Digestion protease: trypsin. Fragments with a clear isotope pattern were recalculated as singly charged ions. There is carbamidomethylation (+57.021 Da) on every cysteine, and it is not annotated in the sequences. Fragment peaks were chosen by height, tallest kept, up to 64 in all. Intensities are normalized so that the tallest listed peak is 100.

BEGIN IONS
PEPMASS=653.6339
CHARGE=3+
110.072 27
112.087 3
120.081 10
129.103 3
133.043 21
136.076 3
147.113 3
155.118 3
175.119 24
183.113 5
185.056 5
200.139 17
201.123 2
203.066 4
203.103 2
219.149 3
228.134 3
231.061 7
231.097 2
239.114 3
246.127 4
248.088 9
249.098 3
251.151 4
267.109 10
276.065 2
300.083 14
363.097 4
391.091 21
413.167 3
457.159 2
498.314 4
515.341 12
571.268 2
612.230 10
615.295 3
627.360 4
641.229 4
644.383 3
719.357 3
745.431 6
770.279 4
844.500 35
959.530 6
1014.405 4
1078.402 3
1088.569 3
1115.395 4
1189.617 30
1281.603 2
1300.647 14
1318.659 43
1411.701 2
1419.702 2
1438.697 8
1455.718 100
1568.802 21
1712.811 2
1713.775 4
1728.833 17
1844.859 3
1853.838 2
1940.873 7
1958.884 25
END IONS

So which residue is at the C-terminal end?
That is arginine (R).

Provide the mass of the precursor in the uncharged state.
1957.880 Da [(m/z − 1.00728) × 3].

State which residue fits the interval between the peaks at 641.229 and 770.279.
Gap of 129.050 observed, consistent with residue mass 129.043 for glutamate (E).

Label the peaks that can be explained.
175.119 [y1 +R] | 515.341 [y4 +ALR] | 644.383 [y5 +E] | 745.431 [y6 +T] | 844.500 [y7 +V] | 959.530 [y8 +D] | 1088.569 [y9 +E] | 1189.617 [y10 +T] | 1318.659 [y11 +E] | 1455.718 [y12 +H] | 1568.802 [y13 +L] | 1728.833 [y14 +C] | 615.295 [y15(3+) +D] | 231.061 [b2 +DD] | 391.091 [b3 +C] | 641.229 [b5 +LH] | 770.279 [b6 +E] | 1115.395 [b9 +TED] | 498.314 [y4-17] | 627.360 [y5-17] | 1300.647 [y11-18] | 1438.697 [y12-17] | 719.357 [y12-18(2+)] | 203.066 [a2] | 363.097 [a3] | 1958.884 [p] | 183.113 [internal VT-18] | 201.123 [internal VT] | 203.103 [internal ET-28] | 231.097 [internal ET] | 239.114 [internal HE-28] | 249.098 [internal HE-18] | 251.151 [internal LH] | 267.109 [internal HE] | 276.065 [internal DC] | 110.072 [H immonium] | 112.087 [R-17 immonium] | 133.043 [C(cam) immonium]

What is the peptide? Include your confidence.
DDCLHETEDVTEALRR (99%)